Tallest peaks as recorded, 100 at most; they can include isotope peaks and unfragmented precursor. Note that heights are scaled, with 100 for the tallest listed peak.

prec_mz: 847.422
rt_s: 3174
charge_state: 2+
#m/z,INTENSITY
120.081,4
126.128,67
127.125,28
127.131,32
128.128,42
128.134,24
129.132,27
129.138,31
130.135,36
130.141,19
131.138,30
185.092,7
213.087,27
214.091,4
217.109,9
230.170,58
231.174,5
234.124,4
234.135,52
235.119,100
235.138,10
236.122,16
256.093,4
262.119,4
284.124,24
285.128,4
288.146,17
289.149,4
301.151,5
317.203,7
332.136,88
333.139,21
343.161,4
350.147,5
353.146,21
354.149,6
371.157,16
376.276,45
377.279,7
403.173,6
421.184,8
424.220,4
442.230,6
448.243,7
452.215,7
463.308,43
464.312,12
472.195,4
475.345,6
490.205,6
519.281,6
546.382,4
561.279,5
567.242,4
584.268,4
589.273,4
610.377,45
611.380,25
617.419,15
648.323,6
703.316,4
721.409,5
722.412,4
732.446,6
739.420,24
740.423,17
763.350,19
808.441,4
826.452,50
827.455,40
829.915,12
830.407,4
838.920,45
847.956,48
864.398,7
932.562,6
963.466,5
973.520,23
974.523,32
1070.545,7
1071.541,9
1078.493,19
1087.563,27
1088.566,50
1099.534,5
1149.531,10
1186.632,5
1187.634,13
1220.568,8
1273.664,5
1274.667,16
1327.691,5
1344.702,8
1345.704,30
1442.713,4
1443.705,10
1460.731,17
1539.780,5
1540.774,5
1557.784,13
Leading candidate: HPDASVNFSEFSK[TMT6plex] (0.99)
Modified residues: a TMT 6/10/11-plex tag on K13; Chemical formula: C73[13C]4H113N18[15N]O24; Calculated mass: 1692.8310 Da; Explained intensity: 67%; Cleavages seen: 11 of 12
What each peak is: 120.081 [immonium F]; 126.128 [reporter]; 127.125 [reporter]; 127.131 [reporter]; 128.128 [reporter]; 128.134 [reporter]; 129.132 [reporter]; 129.138 [reporter]; 130.135 [reporter]; 130.141 [reporter]; 131.138 [reporter]; 185.092 [int PD-28]; 213.087 [int PD]; 214.091 [int PD isotope]; 217.109 [b2-18]; 230.170 [intact tag]; 231.174 [intact tag isotope]; 234.124 [int NF-28]; 235.119 [b2]; 236.122 [b2 isotope]; 262.119 [int NF]; 284.124 [int PDA]; 285.128 [int PDA isotope]; 301.151 [int SVN]; 332.136 [b3-18]; 333.139 [b3-18 isotope]; 350.147 [b3]; 371.157 [int PDAS]; 376.276 [y1]; 377.279 [y1 isotope]; 403.173 [b4-18]; 421.184 [b4]; 463.308 [y2]; 464.312 [y2 isotope]; 490.205 [b5-18]; 584.268 [int PDASVN]; 589.273 [b6-18]; 610.377 [y3]; 611.380 [y3 isotope]; 703.316 [b7-18]; 721.409 [y4-18]; 722.412 [y4-18 isotope]; 739.420 [y4]; 740.423 [y4 isotope]; 808.441 [y5-18]; 826.452 [y5]; 827.455 [y5 isotope]; 973.520 [y6]; 1070.545 [y7-17]; 1071.541 [y7-17 isotope]; 1087.563 [y7]; 1186.632 [y8]; 1273.664 [y9]; 1344.702 [y10]; 1442.713 [y11-17]

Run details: The sample material stems from Mus musculus. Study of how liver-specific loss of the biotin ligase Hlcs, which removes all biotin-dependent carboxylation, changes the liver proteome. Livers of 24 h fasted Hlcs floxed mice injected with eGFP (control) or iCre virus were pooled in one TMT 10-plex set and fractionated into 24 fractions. Sample details: run type: fraction series; material: liver; genotype: Hlcs floxed; time: 24 h fasted; tmt mix: eGFP-injected control and iCre-injected Hlcs liver knockout; fraction: 18. Proteolysis: trypsin. MS instrument: Orbitrap Fusion Lumos | fragmentation: HCD.